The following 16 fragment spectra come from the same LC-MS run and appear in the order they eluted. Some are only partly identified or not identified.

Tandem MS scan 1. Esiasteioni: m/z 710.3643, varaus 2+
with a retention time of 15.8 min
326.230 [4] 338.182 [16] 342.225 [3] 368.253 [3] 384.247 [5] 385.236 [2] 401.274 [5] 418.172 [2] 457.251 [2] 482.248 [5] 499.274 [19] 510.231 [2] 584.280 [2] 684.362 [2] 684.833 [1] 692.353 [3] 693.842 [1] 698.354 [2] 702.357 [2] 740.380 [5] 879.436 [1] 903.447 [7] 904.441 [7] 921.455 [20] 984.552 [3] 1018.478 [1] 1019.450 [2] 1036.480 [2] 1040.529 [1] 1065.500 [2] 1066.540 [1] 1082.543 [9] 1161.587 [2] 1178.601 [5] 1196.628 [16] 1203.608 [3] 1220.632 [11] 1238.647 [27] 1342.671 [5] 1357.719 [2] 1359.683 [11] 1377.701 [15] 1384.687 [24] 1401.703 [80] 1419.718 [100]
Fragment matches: {"338.182": "y2", "510.231": "y4", "921.455": "y8", "1036.480": "y9", "384.247": "b3", "499.274": "b4", "1082.543": "b10", "1238.647": "b11", "903.447": "y8-18", "1018.478": "y9-18", "1019.450": "y9-17", "482.248": "b4-17", "1220.632": "b11-18", "1419.718": "precursor", "584.280": "PASRGD internal"}
Top hit: RARDPASRGDRY, 90%
Chemical formula: C57H94N24O19; Intensity explained: 51%; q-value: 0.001

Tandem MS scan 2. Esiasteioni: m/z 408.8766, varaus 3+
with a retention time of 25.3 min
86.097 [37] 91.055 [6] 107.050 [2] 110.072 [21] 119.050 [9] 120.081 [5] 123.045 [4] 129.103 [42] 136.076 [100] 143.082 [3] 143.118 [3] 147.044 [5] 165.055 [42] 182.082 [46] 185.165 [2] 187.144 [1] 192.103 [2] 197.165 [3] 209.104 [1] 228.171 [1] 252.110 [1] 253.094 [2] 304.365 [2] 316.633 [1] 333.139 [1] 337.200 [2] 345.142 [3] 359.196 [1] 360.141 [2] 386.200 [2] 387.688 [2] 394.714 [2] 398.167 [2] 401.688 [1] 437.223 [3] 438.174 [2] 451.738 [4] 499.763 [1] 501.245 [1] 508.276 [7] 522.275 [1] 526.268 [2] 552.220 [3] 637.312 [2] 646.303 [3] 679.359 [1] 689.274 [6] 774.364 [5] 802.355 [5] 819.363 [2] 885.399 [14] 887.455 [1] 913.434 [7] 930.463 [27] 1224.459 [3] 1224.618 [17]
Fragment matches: {"182.082": "y1", "679.359": "b6", "437.223": "b8(2+)", "930.463": "b9", "522.275": "b10(2+)", "913.434": "b9-17", "1224.618": "precursor", "252.110": "HGG internal", "253.094": "HD internal", "438.174": "HDGQ internal", "86.097": "L/I immonium", "110.072": "H immonium", "136.076": "Y immonium"}
Top hit: KIHDGQHGGIY, 90%
Chemical formula: C54H81N17O16; Intensity explained: 55%; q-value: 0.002

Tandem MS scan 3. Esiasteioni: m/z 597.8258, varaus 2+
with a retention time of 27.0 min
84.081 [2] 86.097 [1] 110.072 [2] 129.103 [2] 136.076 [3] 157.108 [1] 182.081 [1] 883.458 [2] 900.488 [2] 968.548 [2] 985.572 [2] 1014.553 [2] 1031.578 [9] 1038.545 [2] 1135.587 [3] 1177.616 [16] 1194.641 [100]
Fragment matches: {"182.081": "y1", "1038.545": "y8", "900.488": "b7", "883.458": "b7-17", "1194.641": "precursor", "84.081": "K-17 immonium", "86.097": "L/I immonium", "136.076": "Y immonium"}
Top hit: RAQMKRELY, 90%
Chemical formula: C51H87N17O14S; Intensity explained: 74%; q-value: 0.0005

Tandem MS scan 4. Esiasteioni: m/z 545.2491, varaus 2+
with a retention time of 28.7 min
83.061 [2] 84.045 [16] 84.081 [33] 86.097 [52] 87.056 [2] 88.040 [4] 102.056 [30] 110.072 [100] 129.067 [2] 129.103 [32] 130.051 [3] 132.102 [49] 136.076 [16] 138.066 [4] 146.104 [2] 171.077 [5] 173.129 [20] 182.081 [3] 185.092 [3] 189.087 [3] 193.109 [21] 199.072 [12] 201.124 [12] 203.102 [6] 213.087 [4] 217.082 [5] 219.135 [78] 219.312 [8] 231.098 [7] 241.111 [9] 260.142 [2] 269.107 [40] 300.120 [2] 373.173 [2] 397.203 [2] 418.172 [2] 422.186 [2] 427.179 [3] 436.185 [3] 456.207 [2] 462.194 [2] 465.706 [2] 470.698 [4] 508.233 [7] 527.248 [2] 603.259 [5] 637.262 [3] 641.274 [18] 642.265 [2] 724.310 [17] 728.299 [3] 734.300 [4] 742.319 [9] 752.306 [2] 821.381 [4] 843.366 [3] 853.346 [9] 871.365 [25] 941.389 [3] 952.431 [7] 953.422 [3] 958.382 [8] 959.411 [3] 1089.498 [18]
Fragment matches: {"132.102": "y1", "219.135": "y2", "952.431": "y8", "269.107": "b2", "397.203": "b3", "641.274": "b5", "742.319": "b6", "871.365": "b7", "436.185": "b7(2+)", "201.124": "y2-18", "508.233": "b4-18", "724.310": "b6-18", "853.346": "b7-18", "427.179": "b7-18(2+)", "470.698": "b8-18(2+)", "241.111": "a2", "843.366": "a7", "1089.498": "precursor", "189.087": "DT-28 internal", "199.072": "DT-18 internal", "203.102": "TE-28 internal", "213.087": "TE-18 internal", "217.082": "DT internal", "231.098": "TE internal", "260.142": "MK internal", "373.173": "KED internal", "84.045": "E-18 immonium", "84.081": "K-17 immonium", "86.097": "L/I immonium", "88.040": "D immonium", "102.056": "E immonium", "110.072": "H immonium"}
Top hit: HMKEDTESL, 99%
Chemical formula: C44H72N12O18S; Intensity explained: 77%; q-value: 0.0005

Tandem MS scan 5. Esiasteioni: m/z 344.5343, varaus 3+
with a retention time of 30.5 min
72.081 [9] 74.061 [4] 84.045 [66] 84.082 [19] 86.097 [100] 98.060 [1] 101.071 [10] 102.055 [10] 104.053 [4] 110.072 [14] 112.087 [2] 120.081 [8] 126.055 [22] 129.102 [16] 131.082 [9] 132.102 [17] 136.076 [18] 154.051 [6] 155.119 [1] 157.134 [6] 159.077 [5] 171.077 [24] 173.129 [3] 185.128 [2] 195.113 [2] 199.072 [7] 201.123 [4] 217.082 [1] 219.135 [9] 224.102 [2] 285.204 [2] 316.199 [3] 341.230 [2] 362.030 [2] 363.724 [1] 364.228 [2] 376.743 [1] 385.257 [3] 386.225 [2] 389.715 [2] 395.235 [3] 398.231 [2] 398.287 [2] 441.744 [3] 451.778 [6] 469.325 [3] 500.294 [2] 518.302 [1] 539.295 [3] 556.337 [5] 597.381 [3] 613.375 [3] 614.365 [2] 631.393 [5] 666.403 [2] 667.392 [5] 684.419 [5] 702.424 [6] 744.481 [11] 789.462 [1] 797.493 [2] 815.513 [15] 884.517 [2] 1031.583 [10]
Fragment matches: {"132.102": "y1", "219.135": "y2", "631.393": "y5", "316.199": "y5(2+)", "744.481": "y6", "815.513": "y7", "451.778": "y8(2+)", "217.082": "b2", "201.123": "y2-18", "613.375": "y5-18", "614.365": "y5-17", "364.228": "y6-17(2+)", "797.493": "y7-18", "199.072": "b2-18", "539.295": "b5-18", "667.392": "b6-18", "398.231": "b7-18(2+)", "441.744": "b8-18(2+)", "102.055": "a1", "1031.583": "precursor", "131.082": "SA-28 internal", "157.134": "AL-28 internal", "159.077": "SA internal", "185.128": "AL internal", "285.204": "RK internal", "341.230": "ALR internal", "398.287": "LRK internal", "469.325": "ALRK internal", "500.294": "RKQS internal", "84.045": "E-18 immonium", "84.082": "K-17 immonium", "86.097": "L/I immonium", "101.071": "Q immonium", "112.087": "R-17 immonium"}
Top hit: ESALRKQSL, 99%
Chemical formula: C43H78N14O15; Intensity explained: 67%; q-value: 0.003

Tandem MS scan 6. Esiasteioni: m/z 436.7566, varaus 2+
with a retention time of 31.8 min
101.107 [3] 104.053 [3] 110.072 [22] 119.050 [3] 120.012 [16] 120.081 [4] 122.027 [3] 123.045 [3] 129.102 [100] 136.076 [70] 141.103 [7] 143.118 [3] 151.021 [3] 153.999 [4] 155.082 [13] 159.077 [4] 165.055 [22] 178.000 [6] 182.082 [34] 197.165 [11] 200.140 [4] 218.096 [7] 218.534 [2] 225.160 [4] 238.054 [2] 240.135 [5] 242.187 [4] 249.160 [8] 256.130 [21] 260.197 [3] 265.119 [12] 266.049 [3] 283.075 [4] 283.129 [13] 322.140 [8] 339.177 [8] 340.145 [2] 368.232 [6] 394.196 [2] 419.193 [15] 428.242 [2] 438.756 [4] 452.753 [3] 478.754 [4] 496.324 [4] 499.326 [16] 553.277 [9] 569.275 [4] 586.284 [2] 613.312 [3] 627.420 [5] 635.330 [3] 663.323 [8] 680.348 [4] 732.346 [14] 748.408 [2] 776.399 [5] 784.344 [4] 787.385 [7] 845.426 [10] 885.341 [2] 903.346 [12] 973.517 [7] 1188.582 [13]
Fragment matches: {"260.197": "y2", "499.326": "y5", "627.420": "y6", "613.312": "b6", "242.187": "y2-18", "218.096": "a2", "428.242": "precursor-17(2+)", "101.107": "K immonium", "104.053": "M immonium"}
Top hit: NMKPAAKL, 90%
Chemical formula: C38H69N11O10S; Intensity explained: 8%; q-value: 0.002

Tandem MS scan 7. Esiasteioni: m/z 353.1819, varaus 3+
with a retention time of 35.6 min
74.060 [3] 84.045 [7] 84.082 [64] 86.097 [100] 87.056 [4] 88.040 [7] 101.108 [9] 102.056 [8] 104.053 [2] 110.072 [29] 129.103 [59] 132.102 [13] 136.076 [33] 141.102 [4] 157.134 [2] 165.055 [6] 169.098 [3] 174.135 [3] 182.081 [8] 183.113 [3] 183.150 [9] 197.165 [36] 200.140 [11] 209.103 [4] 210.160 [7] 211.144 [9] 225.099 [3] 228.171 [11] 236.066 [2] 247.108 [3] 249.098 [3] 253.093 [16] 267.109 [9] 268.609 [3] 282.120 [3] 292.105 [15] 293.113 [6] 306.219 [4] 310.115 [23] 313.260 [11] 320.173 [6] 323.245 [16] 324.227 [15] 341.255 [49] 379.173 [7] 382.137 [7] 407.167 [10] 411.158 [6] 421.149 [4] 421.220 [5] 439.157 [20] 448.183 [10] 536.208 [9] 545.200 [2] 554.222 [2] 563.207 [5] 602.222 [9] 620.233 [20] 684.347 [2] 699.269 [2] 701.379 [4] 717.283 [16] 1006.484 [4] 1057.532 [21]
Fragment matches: {"182.081": "y1", "448.183": "y3", "563.207": "y4", "620.233": "y5", "717.283": "y6", "228.171": "b2", "341.255": "b3", "293.113": "y2-18", "545.200": "y4-18", "602.222": "y5-18", "699.269": "y6-18", "210.160": "b2-18", "211.144": "b2-17", "323.245": "b3-18", "324.227": "b3-17", "101.108": "a1", "313.260": "a3", "1057.532": "precursor", "225.099": "DH-28 internal", "249.098": "HE-18 internal", "253.093": "DH internal", "267.109": "HE internal", "310.115": "GDH internal", "382.137": "DHE internal", "407.167": "PGDH internal", "439.157": "GDHE internal", "536.208": "PGDHE internal", "84.045": "E-18 immonium", "84.082": "K-17 immonium", "86.097": "L/I immonium", "88.040": "D immonium", "102.056": "E immonium", "110.072": "H immonium", "136.076": "Y immonium"}
Top hit: KVLPGDHEY, 99%
Chemical formula: C48H72N12O15; Intensity explained: 72%; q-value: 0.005

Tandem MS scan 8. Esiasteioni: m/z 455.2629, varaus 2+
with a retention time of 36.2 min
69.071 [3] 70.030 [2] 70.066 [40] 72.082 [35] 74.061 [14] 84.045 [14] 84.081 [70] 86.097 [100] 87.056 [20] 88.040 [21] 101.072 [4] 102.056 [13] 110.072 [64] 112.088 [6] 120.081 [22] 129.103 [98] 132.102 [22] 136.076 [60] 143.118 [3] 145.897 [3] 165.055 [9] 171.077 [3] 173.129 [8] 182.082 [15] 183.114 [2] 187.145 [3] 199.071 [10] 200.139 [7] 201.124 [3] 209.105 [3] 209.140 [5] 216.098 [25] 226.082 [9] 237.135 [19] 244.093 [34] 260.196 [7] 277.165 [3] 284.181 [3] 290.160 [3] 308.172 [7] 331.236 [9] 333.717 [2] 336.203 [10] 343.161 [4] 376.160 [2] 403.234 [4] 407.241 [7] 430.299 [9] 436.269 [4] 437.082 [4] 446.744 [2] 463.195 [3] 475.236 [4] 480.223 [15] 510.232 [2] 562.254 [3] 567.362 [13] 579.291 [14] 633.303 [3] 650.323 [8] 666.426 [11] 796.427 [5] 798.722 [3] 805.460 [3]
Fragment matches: {"132.102": "y1", "260.196": "y2", "331.236": "y3", "430.299": "y4", "567.362": "y5", "284.181": "y5(2+)", "666.426": "y6", "333.717": "y6(2+)", "244.093": "b2", "343.161": "b3", "480.223": "b4", "579.291": "b5", "650.323": "b6", "226.082": "b2-18", "463.195": "b4-17", "562.254": "b5-17", "633.303": "b6-17", "87.056": "a1", "216.098": "a2", "446.744": "precursor-17(2+)", "200.139": "AK internal", "209.140": "VH-28 internal", "237.135": "VH internal", "308.172": "HVA internal", "336.203": "VHV internal", "407.241": "VHVA internal", "436.269": "HVAK internal", "72.082": "V immonium", "84.045": "E-18 immonium", "84.081": "K-17 immonium", "86.097": "L/I immonium", "102.056": "E immonium", "110.072": "H immonium"}
Top hit: NEVHVAKI, 99%
Chemical formula: C40H68N12O12; Intensity explained: 61%; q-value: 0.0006

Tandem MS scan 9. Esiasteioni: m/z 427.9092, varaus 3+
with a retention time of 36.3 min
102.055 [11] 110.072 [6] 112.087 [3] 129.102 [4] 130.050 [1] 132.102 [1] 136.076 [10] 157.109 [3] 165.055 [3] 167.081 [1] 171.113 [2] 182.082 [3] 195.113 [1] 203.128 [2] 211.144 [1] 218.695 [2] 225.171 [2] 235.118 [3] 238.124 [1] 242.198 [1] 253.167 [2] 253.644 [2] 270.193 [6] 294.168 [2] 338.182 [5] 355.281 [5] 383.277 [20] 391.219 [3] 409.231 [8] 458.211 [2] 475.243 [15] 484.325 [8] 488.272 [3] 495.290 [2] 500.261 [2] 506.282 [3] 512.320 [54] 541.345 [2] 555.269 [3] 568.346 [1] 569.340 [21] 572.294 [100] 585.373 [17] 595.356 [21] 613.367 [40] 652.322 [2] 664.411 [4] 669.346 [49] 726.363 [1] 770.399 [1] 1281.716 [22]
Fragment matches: {"182.082": "y1", "338.182": "y2", "475.243": "y3", "238.124": "y3(2+)", "572.294": "y4", "669.346": "y5", "770.399": "y6", "270.193": "b2", "383.277": "b3", "512.320": "b4", "613.367": "b5", "458.211": "y3-17", "555.269": "y4-17", "652.322": "y5-17", "253.167": "b2-17", "495.290": "b4-17", "595.356": "b5-18", "242.198": "a2", "355.281": "a3", "484.325": "a4", "585.373": "a5", "1281.716": "precursor", "195.113": "PP internal", "235.118": "PH internal", "294.168": "HR internal", "391.219": "PHR internal", "488.272": "PPHR internal", "102.055": "E immonium", "110.072": "H immonium", "112.087": "R-17 immonium", "136.076": "Y immonium"}
Top hit: RIIETPPHRY, 99%
Chemical formula: C58H92N18O15; Intensity explained: 86%; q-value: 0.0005

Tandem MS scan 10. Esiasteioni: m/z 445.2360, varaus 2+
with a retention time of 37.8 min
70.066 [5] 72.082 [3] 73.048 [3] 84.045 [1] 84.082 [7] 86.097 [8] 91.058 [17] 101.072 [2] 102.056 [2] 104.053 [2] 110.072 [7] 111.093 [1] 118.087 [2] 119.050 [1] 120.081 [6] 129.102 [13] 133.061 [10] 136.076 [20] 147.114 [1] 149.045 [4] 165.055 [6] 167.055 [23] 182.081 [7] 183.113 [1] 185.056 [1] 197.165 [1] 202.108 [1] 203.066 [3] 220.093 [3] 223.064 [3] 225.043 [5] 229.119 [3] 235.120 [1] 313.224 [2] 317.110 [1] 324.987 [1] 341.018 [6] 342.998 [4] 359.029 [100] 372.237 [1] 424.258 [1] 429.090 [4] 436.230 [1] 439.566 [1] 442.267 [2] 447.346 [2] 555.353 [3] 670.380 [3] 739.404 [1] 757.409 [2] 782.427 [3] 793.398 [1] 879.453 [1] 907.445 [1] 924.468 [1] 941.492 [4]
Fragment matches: {"133.061": "y1", "220.093": "y2", "313.224": "b3", "442.267": "b4", "555.353": "b5", "670.380": "b6", "757.409": "b7", "203.066": "y2-17", "317.110": "y3-18", "183.113": "b2-17", "424.258": "b4-18", "739.404": "b7-18", "436.230": "precursor-18(2+)", "84.045": "E-18 immonium", "84.082": "K-17 immonium", "86.097": "L/I immonium", "102.056": "E immonium"}
Top hit: KALELDSN, 90%
Chemical formula: C37H64N10O15; Intensity explained: 16%; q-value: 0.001

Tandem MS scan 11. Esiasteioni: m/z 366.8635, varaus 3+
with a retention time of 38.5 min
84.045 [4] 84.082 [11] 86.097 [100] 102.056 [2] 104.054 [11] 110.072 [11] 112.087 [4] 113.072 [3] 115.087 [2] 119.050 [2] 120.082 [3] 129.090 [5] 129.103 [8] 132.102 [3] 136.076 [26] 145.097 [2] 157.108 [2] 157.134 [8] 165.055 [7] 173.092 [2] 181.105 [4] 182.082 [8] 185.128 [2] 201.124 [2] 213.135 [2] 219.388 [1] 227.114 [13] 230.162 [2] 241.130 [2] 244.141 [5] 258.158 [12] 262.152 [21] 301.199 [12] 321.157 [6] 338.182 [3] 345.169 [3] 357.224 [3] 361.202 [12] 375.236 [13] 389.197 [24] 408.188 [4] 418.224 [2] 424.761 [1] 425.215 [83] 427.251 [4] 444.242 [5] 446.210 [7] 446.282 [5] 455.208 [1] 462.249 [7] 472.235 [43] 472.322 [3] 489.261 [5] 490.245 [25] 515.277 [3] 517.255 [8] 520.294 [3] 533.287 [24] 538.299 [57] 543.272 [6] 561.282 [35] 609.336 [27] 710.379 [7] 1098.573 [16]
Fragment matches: {"182.082": "y1", "338.182": "y2", "425.215": "y3", "538.299": "y4", "609.336": "y5", "710.379": "y6", "258.158": "b2", "389.197": "b3", "490.245": "b4", "561.282": "b5", "321.157": "y2-17", "408.188": "y3-17", "520.294": "y4-18", "241.130": "b2-17", "472.235": "b4-18", "543.272": "b5-18", "230.162": "a2", "361.202": "a3", "462.249": "a4", "533.287": "a5", "1098.573": "precursor", "145.097": "TA-28 internal", "157.134": "AI-28 internal", "173.092": "TA internal", "185.128": "AI internal", "201.124": "IS internal", "244.141": "SR internal", "357.224": "ISR internal", "86.097": "L/I immonium", "104.054": "M immonium", "112.087": "R-17 immonium", "136.076": "Y immonium"}
Top hit: RTMTAISRY, 99%
Chemical formula: C46H79N15O14S; Intensity explained: 77%; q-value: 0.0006

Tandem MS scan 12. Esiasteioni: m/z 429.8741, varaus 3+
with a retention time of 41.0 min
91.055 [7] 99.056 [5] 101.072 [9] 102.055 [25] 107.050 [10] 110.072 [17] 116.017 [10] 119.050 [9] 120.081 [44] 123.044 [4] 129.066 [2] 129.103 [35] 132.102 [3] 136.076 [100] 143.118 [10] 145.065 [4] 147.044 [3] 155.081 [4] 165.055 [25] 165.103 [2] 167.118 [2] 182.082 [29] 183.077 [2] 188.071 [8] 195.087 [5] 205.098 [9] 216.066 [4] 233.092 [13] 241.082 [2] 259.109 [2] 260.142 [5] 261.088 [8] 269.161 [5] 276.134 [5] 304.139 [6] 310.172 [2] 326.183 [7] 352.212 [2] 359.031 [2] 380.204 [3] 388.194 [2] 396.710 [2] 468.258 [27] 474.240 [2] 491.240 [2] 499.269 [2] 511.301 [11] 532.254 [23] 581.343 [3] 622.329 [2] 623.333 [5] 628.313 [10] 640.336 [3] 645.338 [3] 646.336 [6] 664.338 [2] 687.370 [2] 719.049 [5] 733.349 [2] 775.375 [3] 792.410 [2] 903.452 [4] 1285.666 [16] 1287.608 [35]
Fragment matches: {"182.082": "y1", "260.142": "b2", "664.338": "b5", "792.410": "b6", "396.710": "b6(2+)", "499.269": "b4-18", "646.336": "b5-18", "775.375": "b6-17", "388.194": "b6-17(2+)", "903.452": "b7-18", "1287.608": "precursor", "101.072": "Q immonium", "102.055": "E immonium", "120.081": "F immonium", "136.076": "Y immonium"}
Top hit: KMKEFQEANY, 90%
Chemical formula: C57H86N14O18S; Intensity explained: 43%; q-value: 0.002
Another precursor seems to contribute: RM[+15.9949]IDIEGKGHL (3+, m/z 428.90): y1 132.102, y2 269.161, y3 326.183, y5 511.301, b4 532.254, b5 645.338

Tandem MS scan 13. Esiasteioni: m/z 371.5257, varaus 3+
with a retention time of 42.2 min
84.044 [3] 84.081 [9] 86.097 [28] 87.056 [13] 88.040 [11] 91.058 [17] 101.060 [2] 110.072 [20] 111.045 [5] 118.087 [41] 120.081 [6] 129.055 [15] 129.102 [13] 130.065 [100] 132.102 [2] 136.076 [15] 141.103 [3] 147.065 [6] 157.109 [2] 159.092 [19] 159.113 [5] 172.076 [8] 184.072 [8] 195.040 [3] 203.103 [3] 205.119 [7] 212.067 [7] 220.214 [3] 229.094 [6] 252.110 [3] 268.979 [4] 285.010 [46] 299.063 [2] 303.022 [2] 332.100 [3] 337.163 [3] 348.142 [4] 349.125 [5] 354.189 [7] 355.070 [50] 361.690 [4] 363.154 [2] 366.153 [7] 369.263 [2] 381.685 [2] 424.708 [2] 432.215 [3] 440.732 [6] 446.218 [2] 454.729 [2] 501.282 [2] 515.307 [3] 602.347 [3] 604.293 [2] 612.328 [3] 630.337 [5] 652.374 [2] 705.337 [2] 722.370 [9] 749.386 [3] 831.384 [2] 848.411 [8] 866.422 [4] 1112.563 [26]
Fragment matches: {"118.087": "y1", "205.119": "y2", "229.094": "b2", "366.153": "b3", "722.370": "b6", "361.690": "b6(2+)", "454.729": "b7(2+)", "630.337": "y5-18", "212.067": "b2-17", "348.142": "b3-18", "349.125": "b3-17", "604.293": "b5-17", "446.218": "b7-17(2+)", "87.056": "a1", "1112.563": "precursor", "110.072": "H immonium", "159.092": "W immonium"}
Top hit: NNHVRTWSV, 99%
Chemical formula: C48H73N17O14; Intensity explained: 29%; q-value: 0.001

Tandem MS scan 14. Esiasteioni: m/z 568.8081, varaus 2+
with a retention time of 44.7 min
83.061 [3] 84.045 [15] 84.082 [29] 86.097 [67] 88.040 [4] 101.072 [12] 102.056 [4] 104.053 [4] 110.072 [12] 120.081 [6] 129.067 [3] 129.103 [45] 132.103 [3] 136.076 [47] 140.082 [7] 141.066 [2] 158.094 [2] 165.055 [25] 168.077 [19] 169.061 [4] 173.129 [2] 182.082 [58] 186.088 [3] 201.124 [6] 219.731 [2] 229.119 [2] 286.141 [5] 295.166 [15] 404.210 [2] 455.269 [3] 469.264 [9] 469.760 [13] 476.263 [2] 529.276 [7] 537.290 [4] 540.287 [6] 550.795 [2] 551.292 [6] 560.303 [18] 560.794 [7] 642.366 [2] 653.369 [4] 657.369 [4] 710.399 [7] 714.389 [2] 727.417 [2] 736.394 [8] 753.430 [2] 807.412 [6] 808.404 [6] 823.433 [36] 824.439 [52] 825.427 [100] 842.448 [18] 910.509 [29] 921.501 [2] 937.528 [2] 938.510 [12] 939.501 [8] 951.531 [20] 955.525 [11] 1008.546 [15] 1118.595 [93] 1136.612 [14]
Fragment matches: {"182.082": "y1", "295.166": "y2", "736.394": "y6", "823.433": "y7", "951.531": "y8", "476.263": "y8(2+)", "1008.546": "y9", "186.088": "b2", "727.417": "b7", "842.448": "b8", "955.525": "b9", "168.077": "b2-18", "169.061": "b2-17", "540.287": "b5-17", "653.369": "b6-17", "710.399": "b7-17", "824.439": "b8-18", "825.427": "b8-17", "937.528": "b9-18", "938.510": "b9-17", "469.264": "b9-18(2+)", "469.760": "b9-17(2+)", "101.072": "a1", "158.094": "a2", "560.303": "precursor-17(2+)", "1136.612": "precursor", "201.124": "DL-28 internal", "229.119": "DL internal", "286.141": "LGD internal", "84.045": "Q-17 immonium", "84.082": "K-17 immonium", "86.097": "L/I immonium", "88.040": "D immonium", "136.076": "Y immonium"}
Top hit: QGKSRLGDLY, 99%
Chemical formula: C49H81N15O16; Intensity explained: 68%; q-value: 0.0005

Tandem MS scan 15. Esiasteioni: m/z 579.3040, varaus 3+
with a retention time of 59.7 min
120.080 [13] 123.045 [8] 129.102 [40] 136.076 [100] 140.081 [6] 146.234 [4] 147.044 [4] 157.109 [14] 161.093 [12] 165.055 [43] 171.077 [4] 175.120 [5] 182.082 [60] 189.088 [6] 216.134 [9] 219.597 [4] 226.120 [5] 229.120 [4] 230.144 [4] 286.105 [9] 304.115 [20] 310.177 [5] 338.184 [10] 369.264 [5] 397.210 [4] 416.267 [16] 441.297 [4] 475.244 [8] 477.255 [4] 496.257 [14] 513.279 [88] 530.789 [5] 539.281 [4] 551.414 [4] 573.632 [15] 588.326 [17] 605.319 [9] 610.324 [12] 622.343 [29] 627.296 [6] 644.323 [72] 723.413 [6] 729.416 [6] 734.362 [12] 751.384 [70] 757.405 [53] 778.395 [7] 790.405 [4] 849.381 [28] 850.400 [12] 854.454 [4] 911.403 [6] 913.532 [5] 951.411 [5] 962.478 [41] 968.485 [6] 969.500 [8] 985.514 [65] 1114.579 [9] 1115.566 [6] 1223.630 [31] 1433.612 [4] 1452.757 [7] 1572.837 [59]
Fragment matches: {"182.082": "y1", "338.184": "y2", "622.343": "y4", "751.384": "y5", "1223.630": "y9", "790.405": "y12(2+)", "513.279": "b4", "644.323": "b5", "757.405": "b6", "985.514": "b8", "477.255": "y3-17", "605.319": "y4-17", "734.362": "y5-17", "849.381": "y6-17", "962.478": "y7-17", "496.257": "b4-17", "627.296": "b5-17", "968.485": "b8-17", "573.632": "precursor-17(3+)", "229.120": "LD internal", "136.076": "Y immonium"}
Top hit: RQLDMILDEQRRY, 99%
Chemical formula: C73H122N24O23S; Intensity explained: 62%; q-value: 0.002

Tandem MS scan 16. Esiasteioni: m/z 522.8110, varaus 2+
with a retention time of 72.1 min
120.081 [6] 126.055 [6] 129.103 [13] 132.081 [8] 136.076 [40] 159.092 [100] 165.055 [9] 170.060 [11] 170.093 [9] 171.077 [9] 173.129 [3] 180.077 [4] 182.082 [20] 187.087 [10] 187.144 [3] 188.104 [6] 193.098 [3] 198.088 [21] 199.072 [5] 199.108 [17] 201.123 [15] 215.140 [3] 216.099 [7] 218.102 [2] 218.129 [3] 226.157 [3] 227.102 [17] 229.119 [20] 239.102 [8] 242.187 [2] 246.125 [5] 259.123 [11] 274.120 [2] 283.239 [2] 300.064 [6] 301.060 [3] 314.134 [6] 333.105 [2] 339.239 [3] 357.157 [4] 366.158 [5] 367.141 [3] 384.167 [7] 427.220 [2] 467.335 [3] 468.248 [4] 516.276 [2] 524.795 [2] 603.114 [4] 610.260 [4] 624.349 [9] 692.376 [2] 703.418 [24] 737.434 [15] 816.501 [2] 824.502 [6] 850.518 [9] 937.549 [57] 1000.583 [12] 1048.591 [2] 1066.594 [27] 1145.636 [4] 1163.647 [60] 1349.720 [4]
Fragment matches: {"703.418": "y6", "816.501": "y7", "229.119": "b2", "201.123": "a2"}
Top hit: DLLPKLKSM, 80%; else another sequence or form, 20%

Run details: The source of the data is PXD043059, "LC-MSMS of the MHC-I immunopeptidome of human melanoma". This sample is of Homo sapiens origin. Sample conditions: extract: MHC class I immunoprecipitated peptides. No protease was used to prepare these peptides. Mass spectrometer used: orbitrap.